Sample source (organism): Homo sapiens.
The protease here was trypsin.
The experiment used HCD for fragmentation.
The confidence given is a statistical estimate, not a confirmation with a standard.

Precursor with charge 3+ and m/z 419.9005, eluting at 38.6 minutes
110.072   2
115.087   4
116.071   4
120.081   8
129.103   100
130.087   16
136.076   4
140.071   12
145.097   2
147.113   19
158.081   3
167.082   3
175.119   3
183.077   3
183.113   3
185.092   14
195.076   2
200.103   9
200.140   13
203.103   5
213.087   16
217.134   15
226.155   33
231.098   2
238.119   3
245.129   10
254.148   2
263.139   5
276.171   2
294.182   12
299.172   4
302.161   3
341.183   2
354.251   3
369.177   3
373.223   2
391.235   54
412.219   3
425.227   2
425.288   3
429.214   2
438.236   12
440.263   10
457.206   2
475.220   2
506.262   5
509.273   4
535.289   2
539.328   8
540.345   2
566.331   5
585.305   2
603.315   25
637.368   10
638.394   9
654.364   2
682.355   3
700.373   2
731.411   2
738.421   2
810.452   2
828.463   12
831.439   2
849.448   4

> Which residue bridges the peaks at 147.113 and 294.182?
That is a gap of 147.069, so it matches phenylalanine (F) (residue mass 147.068).

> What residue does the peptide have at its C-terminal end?
K (lysine).

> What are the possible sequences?
ETAKPKPDPFK
Assignment confidence: 99%
Other contenders: none close

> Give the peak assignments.
147.113 is y1; 294.182 is y2; 391.235 is y3; 506.262 is y4; 603.315 is y5; 302.161 is y5²⁺; 731.411 is y6; 828.463 is y7; 231.098 is b2; 129.103 is y1-H2O; 130.087 is y1-NH3; 276.171 is y2-H2O; 373.223 is y3-H2O; 585.305 is y5-H2O; 810.452 is y7-H2O; 213.087 is b2-H2O; 412.219 is b4-H2O; 509.273 is b5-H2O; 637.368 is b6-H2O; 849.448 is b8-H2O; 425.227 is b8-H2O²⁺; 203.103 is a2; 341.183 is int. KPD; 354.251 is int. KPK; 425.288 is int. AKPK; 438.236 is int. PKPD; 457.206 is int. PDPF; 535.289 is int. PKPDP; 682.355 is int. PKPDPF; 120.081 is imm. F

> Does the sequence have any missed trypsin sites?
No.